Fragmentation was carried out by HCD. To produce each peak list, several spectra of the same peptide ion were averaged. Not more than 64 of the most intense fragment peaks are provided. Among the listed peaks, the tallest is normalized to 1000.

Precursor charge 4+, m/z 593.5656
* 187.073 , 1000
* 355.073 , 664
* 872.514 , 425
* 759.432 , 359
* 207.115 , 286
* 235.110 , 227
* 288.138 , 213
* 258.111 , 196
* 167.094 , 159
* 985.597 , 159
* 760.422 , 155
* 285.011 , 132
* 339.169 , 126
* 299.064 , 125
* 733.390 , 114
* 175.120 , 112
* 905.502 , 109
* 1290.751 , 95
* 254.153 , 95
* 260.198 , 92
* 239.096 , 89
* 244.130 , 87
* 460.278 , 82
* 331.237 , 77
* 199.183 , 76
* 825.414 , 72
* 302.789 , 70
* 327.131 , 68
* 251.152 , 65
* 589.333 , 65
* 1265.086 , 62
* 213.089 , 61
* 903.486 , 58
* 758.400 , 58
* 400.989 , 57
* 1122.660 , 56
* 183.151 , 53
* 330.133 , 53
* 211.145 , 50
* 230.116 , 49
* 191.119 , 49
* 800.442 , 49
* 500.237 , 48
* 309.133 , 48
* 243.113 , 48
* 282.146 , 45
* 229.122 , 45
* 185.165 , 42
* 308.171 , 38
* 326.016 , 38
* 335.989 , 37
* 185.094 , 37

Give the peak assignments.
187.073 [b2]; 872.514 [y8]; 759.432 [y7]; 207.115 [int SF-CO]; 235.110 [int SF]; 258.111 [b3]; 985.597 [y9]; 1290.751 [y12]; 260.198 [y2]; 460.278 [y4]; 331.237 [y3]; 327.131 [b4-H2O]; 251.152 [int HL]; 589.333 [y5]; 1122.660 [y10]; 183.151 [int PL-CO]; 330.133 [int EEA]; 211.145 [int PL]; 230.116 [a3]; 309.133 [int H(+57.02)N]; 308.171 [int LH(+57.02)]

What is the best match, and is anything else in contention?
DAASFAPLH(+57.02)NPAHLIGIEEALK
Match confidence: 90%
Alternative assignments: DAASFAPLHNPAH(+57.02)LIGIEEALK - 5%
The peaks do not settle the modification site.